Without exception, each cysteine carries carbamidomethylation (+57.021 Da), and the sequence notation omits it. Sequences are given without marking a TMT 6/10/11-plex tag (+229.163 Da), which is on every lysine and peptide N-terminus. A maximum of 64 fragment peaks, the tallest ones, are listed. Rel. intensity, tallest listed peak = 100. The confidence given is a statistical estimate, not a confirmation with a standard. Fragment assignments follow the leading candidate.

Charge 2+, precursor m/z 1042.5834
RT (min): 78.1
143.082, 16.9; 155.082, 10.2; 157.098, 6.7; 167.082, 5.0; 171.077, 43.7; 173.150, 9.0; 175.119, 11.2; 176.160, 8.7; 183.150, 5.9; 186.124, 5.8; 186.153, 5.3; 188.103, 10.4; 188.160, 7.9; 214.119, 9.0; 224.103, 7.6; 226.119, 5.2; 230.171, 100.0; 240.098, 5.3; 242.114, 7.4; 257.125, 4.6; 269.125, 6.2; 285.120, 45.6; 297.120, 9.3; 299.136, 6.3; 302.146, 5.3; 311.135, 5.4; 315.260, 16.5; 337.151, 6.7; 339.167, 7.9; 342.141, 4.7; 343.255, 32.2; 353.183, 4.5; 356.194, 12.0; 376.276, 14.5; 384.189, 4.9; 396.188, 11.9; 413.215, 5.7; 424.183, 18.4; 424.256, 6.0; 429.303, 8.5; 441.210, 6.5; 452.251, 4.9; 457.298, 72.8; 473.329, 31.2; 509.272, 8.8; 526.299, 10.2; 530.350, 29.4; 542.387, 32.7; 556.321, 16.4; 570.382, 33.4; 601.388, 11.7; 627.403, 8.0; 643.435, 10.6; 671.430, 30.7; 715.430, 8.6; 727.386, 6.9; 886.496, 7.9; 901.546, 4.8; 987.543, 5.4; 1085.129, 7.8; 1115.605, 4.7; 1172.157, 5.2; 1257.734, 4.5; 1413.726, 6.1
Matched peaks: intact tag (230.171) | b2 (457.298) | b3 (570.382) | a3 (542.387) | b1 (343.255) | y2 (473.329) | b4 (671.430) | y3 (530.350) | a1 (315.260) | y1 (376.276) | y4 (601.388) | a4 (643.435) | y5 (715.430) | a2 (429.303) | y7 (886.496) | internal PNS (299.136) | y13 (1413.726) | y8 (987.543) | internal AGP (226.119) | y10 (1115.605)
Putative peptide: LNITPNSGATGNNAGPK
Confidence: almost certain
Modifications: only the fixed ones | Elemental formula: C83[13C]8H152N24[15N]2O29 | Share of listed intensity explained: 53% | Bonds covered: 12 of 16 | Taxon: Mus musculus | Measured neutral mass: 2083.152 Da

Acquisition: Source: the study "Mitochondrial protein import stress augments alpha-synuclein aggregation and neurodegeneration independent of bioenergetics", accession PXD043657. Species: Mus musculus. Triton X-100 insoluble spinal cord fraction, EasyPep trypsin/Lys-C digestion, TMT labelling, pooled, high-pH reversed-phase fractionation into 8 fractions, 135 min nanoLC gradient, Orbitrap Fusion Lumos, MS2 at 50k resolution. Experimental condition: material: spinal cord, Triton X-100 insoluble fraction; extract: 0.5% Triton X-100 insoluble fraction. Proteins were subjected to digestion with trypsin. Which instrument? Orbitrap Fusion Lumos.